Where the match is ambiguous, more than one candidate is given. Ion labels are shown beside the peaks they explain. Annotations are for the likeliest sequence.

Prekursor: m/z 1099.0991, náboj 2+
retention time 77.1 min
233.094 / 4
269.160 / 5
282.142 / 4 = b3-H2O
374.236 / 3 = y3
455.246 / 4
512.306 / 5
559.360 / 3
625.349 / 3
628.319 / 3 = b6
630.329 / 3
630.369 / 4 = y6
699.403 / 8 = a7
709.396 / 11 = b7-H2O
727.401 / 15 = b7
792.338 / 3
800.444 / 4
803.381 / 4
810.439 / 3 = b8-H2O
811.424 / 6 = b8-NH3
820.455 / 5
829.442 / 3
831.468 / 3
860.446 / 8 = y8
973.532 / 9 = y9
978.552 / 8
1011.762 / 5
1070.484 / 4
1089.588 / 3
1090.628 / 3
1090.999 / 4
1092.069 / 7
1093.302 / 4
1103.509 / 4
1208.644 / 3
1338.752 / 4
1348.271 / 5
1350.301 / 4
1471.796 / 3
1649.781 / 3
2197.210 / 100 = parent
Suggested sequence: EIGITNVTPTVVLTEAGQNLK (0.90)
PTMs: none; Formula: C96H165N25O33; Theoretical neutral mass: 2196.2002 Da; Mass error: -7.5 ppm; Share of listed intensity explained: 61%; Bonds covered: 6 of 20; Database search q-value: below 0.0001; From protein: TonB-linked outer membrane protein, SusC/RagA family (SAMN05444388_11091, A0A1M5SQC9); Observed mass: 2196.184 Da; Order not fixed by the main ion series: E1-N6, T8-V12, T14-E15, A16-Q18, N19-K21

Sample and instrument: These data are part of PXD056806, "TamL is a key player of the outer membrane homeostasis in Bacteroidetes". The sample was obtained from Flavobacterium johnsoniae. Conditions of this sample: medium: CYE medium. The digestion used trypsin. The instrument in this experiment was timsTOF Pro.